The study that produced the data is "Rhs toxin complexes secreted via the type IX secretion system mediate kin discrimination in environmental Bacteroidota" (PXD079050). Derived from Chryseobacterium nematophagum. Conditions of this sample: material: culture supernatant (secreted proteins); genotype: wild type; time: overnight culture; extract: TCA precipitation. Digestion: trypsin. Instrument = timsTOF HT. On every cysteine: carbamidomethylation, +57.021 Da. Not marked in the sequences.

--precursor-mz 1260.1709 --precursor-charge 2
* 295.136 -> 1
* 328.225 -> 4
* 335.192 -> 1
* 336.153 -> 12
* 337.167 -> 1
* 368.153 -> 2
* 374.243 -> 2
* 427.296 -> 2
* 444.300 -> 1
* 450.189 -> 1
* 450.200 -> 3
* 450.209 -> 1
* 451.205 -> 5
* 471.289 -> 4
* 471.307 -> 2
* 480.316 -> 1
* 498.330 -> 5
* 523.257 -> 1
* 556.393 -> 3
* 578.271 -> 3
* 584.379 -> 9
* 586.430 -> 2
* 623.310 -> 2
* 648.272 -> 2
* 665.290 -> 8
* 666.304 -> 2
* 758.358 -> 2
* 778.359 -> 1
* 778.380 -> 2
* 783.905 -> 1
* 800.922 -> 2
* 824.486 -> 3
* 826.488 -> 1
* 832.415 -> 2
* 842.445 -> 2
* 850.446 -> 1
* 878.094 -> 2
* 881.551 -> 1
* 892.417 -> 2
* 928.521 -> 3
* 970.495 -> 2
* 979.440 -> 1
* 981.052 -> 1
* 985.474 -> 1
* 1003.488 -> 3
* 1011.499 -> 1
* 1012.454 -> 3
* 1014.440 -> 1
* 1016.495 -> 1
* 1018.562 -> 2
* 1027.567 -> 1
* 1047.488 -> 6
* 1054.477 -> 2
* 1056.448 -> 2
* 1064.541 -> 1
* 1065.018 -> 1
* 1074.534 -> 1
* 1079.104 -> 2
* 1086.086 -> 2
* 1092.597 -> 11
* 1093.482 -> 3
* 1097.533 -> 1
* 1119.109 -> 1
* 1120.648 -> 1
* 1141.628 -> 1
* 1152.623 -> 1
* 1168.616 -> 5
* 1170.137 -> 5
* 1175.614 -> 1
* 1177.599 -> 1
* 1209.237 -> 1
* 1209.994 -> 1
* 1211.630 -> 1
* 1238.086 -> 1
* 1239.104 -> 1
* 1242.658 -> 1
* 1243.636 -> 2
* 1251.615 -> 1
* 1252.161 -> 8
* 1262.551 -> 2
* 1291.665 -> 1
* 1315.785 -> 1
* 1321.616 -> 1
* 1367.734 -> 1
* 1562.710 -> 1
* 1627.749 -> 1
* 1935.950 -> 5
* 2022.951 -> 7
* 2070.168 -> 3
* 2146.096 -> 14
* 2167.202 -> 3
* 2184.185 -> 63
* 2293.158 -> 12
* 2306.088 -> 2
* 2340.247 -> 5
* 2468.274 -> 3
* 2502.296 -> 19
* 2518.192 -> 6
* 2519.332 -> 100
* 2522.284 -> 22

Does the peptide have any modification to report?
The answer is no.

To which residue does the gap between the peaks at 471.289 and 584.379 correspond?
A residue mass of 113.084, that of leucine or isoleucine (L/I), matches the observed gap of 113.090.

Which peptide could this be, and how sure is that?
LLFPIPNKYLNLNSNLSQNPGY
Certainty: firm
Close rivals: n/a

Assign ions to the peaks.
336.153 y3 | 374.243 b3 | 450.200 y4 | 471.289 b4 | 584.379 b5 | 648.272 y6-NH3 | 665.290 y6 | 778.380 y7 | 892.417 y8 | 979.440 y9 | 1016.495 y18-NH3++ | 1064.541 y19-H2O++ | 1065.018 y19-NH3++ | 1092.597 b19++ | 1093.482 y10 | 1935.950 y17 | 2070.168 b18 | 2146.096 y19 | 2184.185 b19 | 2293.158 y20 | 2519.332 parent

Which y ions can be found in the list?
y3, y4, y6, y7, y8, y9, y10, y17, y19 and y20.

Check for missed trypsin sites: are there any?
Missed cleavages: 1; C-terminal to K8.